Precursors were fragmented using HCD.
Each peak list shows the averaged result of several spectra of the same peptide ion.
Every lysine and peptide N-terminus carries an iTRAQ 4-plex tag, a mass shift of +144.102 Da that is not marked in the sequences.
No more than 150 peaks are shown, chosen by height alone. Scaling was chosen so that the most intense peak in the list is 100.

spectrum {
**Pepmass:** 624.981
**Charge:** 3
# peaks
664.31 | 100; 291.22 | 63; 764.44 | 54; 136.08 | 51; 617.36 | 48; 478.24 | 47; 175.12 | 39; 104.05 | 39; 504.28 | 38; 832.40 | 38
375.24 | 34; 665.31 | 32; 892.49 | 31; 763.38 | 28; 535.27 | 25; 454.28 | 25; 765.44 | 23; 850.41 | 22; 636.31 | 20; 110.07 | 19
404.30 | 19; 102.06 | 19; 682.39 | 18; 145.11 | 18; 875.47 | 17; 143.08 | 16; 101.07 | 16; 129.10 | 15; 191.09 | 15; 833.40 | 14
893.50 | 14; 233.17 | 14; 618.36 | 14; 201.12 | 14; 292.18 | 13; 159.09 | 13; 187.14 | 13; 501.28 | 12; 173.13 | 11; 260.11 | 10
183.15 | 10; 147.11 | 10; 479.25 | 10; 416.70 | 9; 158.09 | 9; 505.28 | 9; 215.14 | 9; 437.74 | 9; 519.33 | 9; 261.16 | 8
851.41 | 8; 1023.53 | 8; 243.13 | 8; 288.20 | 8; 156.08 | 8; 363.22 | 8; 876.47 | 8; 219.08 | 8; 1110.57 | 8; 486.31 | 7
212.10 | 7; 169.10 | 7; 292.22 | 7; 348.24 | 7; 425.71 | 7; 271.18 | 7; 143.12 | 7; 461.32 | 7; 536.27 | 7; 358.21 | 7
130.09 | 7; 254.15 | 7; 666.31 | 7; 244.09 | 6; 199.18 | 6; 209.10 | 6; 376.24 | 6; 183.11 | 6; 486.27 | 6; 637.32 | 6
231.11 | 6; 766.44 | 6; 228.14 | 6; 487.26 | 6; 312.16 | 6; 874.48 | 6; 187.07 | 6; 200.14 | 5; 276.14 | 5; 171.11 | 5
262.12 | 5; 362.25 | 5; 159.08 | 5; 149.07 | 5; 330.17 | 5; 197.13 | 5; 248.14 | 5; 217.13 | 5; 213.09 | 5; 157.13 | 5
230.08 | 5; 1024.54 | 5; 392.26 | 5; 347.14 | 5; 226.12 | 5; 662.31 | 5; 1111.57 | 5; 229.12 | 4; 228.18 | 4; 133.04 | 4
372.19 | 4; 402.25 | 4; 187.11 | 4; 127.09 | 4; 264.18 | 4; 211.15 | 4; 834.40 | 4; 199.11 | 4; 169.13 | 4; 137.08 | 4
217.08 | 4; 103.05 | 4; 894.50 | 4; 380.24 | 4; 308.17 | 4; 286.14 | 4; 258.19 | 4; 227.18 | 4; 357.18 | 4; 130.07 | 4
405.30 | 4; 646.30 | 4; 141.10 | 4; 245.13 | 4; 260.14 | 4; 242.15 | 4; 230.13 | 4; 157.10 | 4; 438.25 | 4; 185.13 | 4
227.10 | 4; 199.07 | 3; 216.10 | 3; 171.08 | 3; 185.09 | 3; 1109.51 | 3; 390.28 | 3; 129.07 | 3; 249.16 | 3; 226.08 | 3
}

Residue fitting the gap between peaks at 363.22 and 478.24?
A residue mass of 115.03, that of aspartate (D), matches the observed gap of 115.02.

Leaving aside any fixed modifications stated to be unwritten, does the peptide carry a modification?
No, none to report.

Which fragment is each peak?
175.12 [y1], 288.20 [y2], 375.24 [y3], 504.28 [y4], 617.36 [y5], 764.44 [y6], 892.49 [y7], 1023.53 [y8], 1110.57 [y9], 292.18 [b1], 363.22 [b2], 478.24 [b3], 535.27 [b4], 664.31 [b5], 763.38 [b6], 850.41 [b7], 1109.51 [b9], 158.09 [y1-NH3], 271.18 [y2-NH3], 358.21 [y3-NH3], 486.27 [y4-H2O], 874.48 [y7-H2O], 875.47 [y7-NH3], 437.74 [y7-H2O++], 646.30 [b5-H2O], 832.40 [b7-H2O], 264.18 [a1], 636.31 [a5], 159.08 [internal-AD-CO], 169.10 [internal-VS-H2O], 173.13 [internal-SI-CO], 183.11 [internal-SI-H2O], 187.07 [internal-AD], 187.11 [internal-VS], 191.09 [internal-SM-CO], 199.07 [internal-ES-H2O], 201.12 [internal-SI], 215.14 [internal-LE-CO], 217.08 [internal-ES], 219.08 [internal-SM], 229.12 [internal-EV], 233.17 [internal-FL-CO], 243.13 [internal-LE], 244.09 [internal-ADG], 248.14 [internal-QF-CO], 260.11 [internal-MQ], 261.16 [internal-FL], 276.14 [internal-QF], 286.14 [internal-GEV], 312.16 [internal-LES-H2O], 330.17 [internal-LES], 347.14 [internal-SMQ], 101.07 [Imm-Q], 102.06 [Imm-E], 104.05 [Imm-M], 145.11 [whole tag], 376.24 [y3 isotope], 438.25 [y7-H2O++ isotope], 479.25 [b3 isotope], 505.28 [y4 isotope], 536.27 [b4 isotope], 618.36 [y5 isotope], 637.32 [a5 isotope], 665.31 [b5 isotope], 666.31 [b5 2nd isotope], 765.44 [y6 isotope], 766.44 [y6 2nd isotope], 833.40 [b7-H2O isotope], 834.40 [b7-H2O 2nd isotope], 851.41 [b7 isotope], 876.47 [y7-NH3 isotope], 893.50 [y7 isotope], 894.50 [y7 2nd isotope], 1024.54 [y8 isotope], 1111.57 [y9 isotope]

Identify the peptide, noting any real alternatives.
FADGEVSMQFLESIR [0.99]

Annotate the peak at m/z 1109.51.
You are looking at b9 at m/z 1109.51, which corresponds to the first 9 residues (FADGEVSMQ), charge 1+.

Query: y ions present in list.
y1, y2, y3, y4, y5, y6, y7, y8 and y9.

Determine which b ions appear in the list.
b1, b2, b3, b4, b5, b6, b7 and b9.